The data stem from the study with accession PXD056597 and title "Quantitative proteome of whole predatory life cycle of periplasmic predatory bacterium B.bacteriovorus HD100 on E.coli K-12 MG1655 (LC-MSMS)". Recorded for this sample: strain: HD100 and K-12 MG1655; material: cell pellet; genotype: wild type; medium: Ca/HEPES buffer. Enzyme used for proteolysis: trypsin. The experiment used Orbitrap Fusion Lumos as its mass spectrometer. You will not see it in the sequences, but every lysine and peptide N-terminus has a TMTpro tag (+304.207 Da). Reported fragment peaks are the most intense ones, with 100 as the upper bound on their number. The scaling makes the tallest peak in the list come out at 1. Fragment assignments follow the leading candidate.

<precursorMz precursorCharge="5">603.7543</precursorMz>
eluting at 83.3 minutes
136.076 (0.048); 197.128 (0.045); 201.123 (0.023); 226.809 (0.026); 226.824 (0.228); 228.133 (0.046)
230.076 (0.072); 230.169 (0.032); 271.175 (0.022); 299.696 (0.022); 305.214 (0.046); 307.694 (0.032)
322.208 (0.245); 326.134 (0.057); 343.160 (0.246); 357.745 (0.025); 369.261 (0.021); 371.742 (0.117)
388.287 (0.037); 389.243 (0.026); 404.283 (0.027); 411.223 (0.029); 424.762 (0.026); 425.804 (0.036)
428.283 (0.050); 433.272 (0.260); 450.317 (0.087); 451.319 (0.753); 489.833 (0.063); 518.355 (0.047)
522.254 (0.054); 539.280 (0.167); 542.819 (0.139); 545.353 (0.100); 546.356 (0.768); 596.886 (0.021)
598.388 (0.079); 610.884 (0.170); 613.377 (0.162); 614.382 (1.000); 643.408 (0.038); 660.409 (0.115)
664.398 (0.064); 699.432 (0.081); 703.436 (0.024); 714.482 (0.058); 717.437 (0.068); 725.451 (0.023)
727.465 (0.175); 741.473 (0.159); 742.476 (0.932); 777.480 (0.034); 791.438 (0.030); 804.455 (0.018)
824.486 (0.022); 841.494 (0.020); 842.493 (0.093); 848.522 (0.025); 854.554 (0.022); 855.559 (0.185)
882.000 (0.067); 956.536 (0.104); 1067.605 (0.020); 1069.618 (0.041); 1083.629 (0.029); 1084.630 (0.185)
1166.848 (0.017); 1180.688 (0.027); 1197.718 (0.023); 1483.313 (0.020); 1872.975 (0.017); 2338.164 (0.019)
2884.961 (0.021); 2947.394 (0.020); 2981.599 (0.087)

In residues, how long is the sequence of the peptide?
The peptide has 20 residues.

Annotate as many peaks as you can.
451.319: y1 +K; 598.388: y2 +F; 299.696: y2++; 699.432: y3 +T; 791.438: y12++; 369.261: b1++ +K; 425.804: b2++ +L; 489.833: b3++ +Q; 610.884: b6++ +GGQ; 717.437: b8++ +VN; 824.486: b10++ +VD; 882.000: b11++ +D; 433.272: y5-H2O++; 305.214: cleaved tag

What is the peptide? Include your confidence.
KLQGGQVNVDDLAANALTFK (confidence 0.99)
Likely co-fragmented peptide: QLPVLNDLYK, charge 3, m/z 604.37; its peaks: 546.356: b2; 614.382: y2; 643.408: b3; 727.465: y3; 742.476: b4; 842.493: y4; 855.559: b5; 956.536: y5; 1069.618: y6; 1084.630: b7; 1197.718: b8